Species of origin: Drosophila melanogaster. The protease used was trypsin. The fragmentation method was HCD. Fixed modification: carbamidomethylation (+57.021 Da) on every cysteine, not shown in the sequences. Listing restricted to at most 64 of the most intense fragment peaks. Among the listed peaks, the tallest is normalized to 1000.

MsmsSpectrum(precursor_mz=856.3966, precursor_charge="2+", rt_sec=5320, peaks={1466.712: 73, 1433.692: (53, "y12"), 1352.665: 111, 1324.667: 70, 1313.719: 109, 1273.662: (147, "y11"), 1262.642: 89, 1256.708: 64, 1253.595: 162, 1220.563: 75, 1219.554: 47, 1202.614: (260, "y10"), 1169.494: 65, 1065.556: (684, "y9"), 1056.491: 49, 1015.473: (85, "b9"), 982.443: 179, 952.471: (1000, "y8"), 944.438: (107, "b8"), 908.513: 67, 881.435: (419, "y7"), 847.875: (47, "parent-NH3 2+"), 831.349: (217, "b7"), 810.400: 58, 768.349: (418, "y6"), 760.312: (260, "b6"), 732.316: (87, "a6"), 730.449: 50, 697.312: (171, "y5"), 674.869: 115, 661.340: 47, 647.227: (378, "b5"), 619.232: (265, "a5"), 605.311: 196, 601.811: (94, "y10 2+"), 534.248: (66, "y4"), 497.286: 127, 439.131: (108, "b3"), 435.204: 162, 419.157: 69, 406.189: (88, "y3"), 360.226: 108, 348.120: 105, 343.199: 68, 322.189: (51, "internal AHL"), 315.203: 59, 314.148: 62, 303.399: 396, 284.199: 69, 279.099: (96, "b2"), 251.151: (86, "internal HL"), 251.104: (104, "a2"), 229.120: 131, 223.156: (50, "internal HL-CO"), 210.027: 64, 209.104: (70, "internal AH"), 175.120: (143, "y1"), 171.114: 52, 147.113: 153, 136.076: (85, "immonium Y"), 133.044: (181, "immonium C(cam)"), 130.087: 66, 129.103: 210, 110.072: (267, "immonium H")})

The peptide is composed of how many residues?
It contains 14 residues.

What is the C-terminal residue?
The residue is arginine (R).

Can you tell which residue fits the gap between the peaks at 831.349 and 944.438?
The observed gap, 113.089, agrees with the residue mass of leucine or isoleucine (L/I), 113.084.

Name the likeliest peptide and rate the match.
DYCAHLAIAYQACR
Confidence in the match: probable, 90%

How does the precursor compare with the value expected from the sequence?
Error in ppm: +10.5 (calculated m/z 856.3876).